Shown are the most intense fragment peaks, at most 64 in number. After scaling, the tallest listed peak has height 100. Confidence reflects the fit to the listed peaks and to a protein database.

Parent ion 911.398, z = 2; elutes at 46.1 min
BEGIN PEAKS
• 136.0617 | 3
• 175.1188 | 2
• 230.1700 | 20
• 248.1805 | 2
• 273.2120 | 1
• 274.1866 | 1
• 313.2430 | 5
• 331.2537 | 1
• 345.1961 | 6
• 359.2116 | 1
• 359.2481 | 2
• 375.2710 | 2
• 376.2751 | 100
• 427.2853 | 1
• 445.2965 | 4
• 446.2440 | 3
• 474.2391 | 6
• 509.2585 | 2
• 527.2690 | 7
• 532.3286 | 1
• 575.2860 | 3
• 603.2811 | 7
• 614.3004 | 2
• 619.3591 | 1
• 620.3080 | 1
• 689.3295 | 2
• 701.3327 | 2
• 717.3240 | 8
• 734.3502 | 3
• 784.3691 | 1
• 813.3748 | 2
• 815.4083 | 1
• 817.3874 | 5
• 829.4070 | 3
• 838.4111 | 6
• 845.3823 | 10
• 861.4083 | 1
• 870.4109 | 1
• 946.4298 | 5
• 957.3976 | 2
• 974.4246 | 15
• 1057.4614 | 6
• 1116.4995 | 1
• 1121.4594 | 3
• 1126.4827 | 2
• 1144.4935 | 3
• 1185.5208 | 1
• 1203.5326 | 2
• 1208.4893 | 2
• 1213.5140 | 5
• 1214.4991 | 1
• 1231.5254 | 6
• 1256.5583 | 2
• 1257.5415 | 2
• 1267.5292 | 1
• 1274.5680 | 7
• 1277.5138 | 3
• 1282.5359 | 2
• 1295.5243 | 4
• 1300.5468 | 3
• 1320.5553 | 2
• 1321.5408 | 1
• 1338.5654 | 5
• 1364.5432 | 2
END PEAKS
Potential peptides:
1. [TMT6plex]-DEENQEM[Oxidation]SSC[Trioxidation]K[TMT6plex], 90%
Mods: a TMT 6/10/11-plex tag on the N-terminus, oxidation on M7, trioxidation on C10 and a TMT 6/10/11-plex tag on K11 | Elemental formula: C64[13C]8H118N16[15N]2O32S2 | Share of listed intensity explained: 74% | Bonds covered: 10 of 10 | Protein match: Nibrin (NBN, O60934) | Protein positions: 469-479 | Species: Homo sapiens | Precursor neutral mass: 1820.781 Da | Residues the ladder does not order: none
Assigned peaks:
BEGIN PEAKS
• 136.0617 | 3 [?]
• 175.1188 | 2 [?]
• 230.1700 | 20 [cleaved tag]
• 248.1805 | 2 [?]
• 273.2120 | 1 [?]
• 274.1866 | 1 [?]
• 313.2430 | 5 [?]
• 331.2537 | 1 [?]
• 345.1961 | 6 [b1]
• 359.2116 | 1 [?]
• 359.2481 | 2 [y1-NH3]
• 375.2710 | 2 [?]
• 376.2751 | 100 [y1]
• 427.2853 | 1 [?]
• 445.2965 | 4 [?]
• 446.2440 | 3 [a2]
• 474.2391 | 6 [b2]
• 509.2585 | 2 [y2-H2O]
• 527.2690 | 7 [y2]
• 532.3286 | 1 [?]
• 575.2860 | 3 [a3]
• 603.2811 | 7 [b3]
• 614.3004 | 2 [y3]
• 619.3591 | 1 [?]
• 620.3080 | 1 [?]
• 689.3295 | 2 [a4]
• 701.3327 | 2 [y4]
• 717.3240 | 8 [b4]
• 734.3502 | 3 [?]
• 784.3691 | 1 [y5-CH4SO]
• 813.3748 | 2 [?]
• 815.4083 | 1 [?]
• 817.3874 | 5 [a5]
• 829.4070 | 3 [?]
• 838.4111 | 6 [?]
• 845.3823 | 10 [b5]
• 861.4083 | 1 [?]
• 870.4109 | 1 [?]
• 946.4298 | 5 [a6]
• 957.3976 | 2 [b6-NH3]
• 974.4246 | 15 [b6]
• 1057.4614 | 6 [b7-CH4SO]
• 1116.4995 | 1 [?]
• 1121.4594 | 3 [b7]
• 1126.4827 | 2 [?]
• 1144.4935 | 3 [b8-CH4SO]
• 1185.5208 | 1 [?]
• 1203.5326 | 2 [?]
• 1208.4893 | 2 [b8]
• 1213.5140 | 5 [?]
• 1214.4991 | 1 [?]
• 1231.5254 | 6 [b9-CH4SO]
• 1256.5583 | 2 [?]
• 1257.5415 | 2 [?]
• 1267.5292 | 1 [a9]
• 1274.5680 | 7 [?]
• 1277.5138 | 3 [b9-H2O]
• 1282.5359 | 2 [?]
• 1295.5243 | 4 [b9]
• 1300.5468 | 3 [?]
• 1320.5553 | 2 [?]
• 1321.5408 | 1 [?]
• 1338.5654 | 5 [?]
• 1364.5432 | 2 [?]
END PEAKS

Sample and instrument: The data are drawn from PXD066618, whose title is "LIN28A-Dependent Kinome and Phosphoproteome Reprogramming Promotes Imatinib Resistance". The analysed material came from Homo sapiens. Experimental condition: material: cells; medium: IMDM with GlutaMAX and 10% fetal bovine serum; extract: pSer/pThr phosphopeptides (Ti4+-IMAC). The proteins were cleaved with trypsin. Fragment spectra were generated by HCD and measured on Q Exactive Plus.